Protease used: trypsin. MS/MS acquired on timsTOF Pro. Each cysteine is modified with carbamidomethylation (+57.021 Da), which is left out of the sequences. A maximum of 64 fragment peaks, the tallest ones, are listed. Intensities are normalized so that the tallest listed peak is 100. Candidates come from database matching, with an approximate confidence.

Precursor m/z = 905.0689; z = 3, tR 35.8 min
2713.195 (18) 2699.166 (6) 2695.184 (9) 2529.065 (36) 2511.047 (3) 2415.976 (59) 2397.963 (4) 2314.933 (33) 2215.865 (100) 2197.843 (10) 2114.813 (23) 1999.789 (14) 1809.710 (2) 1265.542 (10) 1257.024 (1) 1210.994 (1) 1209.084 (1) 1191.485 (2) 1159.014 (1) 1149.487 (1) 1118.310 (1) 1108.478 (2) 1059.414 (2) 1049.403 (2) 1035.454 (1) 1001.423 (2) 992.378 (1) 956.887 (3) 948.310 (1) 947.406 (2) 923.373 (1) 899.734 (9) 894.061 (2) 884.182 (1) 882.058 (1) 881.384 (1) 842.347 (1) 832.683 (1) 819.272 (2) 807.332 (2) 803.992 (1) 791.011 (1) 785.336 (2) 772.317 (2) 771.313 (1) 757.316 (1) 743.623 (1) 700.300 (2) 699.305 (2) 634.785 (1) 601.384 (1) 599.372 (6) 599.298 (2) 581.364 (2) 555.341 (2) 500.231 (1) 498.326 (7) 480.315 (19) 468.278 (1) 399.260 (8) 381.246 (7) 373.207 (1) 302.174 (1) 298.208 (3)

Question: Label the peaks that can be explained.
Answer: 599.298 is y5; 947.406 is y8; 634.785 is y11++; 699.305 is y12++; 785.336 is y14++; 842.347 is y15++; 956.887 is y17++; 1999.789 is y18; 2114.813 is y19; 2215.865 is y20; 2314.933 is y21; 2415.976 is y22; 2529.065 is y23; 881.384 is y24+++; 298.208 is b3; 399.260 is b4; 498.326 is b5; 599.372 is b6; 1049.403 is y19-NH3++; 2197.843 is y20-H2O; 2397.963 is y22-H2O; 2511.047 is y23-H2O; 381.246 is b4-H2O; 480.315 is b5-H2O; 581.364 is b6-H2O; 2713.195 is precursor

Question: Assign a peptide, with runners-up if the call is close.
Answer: AIITVTDSNDNGDEPHSSTCSTTYK, 0.99